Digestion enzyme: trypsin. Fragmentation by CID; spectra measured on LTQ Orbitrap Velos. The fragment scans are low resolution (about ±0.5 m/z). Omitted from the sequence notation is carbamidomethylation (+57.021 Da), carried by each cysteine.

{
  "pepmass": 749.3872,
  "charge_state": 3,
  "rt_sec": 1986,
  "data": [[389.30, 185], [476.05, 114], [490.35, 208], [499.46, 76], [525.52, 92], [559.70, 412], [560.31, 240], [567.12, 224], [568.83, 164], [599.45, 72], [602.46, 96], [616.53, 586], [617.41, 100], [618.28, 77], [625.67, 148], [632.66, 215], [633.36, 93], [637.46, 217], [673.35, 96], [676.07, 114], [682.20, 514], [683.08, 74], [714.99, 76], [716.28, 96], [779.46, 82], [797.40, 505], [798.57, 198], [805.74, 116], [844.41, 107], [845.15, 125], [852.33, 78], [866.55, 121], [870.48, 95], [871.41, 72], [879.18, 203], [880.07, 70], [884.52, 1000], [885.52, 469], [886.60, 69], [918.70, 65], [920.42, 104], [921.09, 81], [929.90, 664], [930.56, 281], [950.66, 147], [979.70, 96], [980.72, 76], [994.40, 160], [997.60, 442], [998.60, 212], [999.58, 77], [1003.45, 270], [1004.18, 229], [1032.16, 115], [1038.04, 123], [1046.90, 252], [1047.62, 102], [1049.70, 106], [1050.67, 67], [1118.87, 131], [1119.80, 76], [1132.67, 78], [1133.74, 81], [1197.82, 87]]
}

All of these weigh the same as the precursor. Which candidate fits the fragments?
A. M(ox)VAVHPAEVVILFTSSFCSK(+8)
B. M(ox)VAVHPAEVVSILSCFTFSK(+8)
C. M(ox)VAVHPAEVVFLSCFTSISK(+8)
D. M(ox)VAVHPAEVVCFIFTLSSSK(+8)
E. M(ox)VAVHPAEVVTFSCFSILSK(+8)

Option B.

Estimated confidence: secure
Marked peaks:
884.52,y7
929.90,b17++
616.53,b12-H2O++
682.20,b13++
797.40,y6
885.52,y7 isotope
997.60,y8
1046.90,b19++
637.46,y5
998.60,y8 isotope
490.35,y4
879.18,b16++
389.30,y3
568.83,b11++
625.67,b12++
950.66,b9
805.74,b15++
476.05,b9++
1049.70,b10
525.52,b10++
1197.82,y10
779.46,y6-H2O
499.46,y8++
599.45,y10++
1050.67,b10 isotope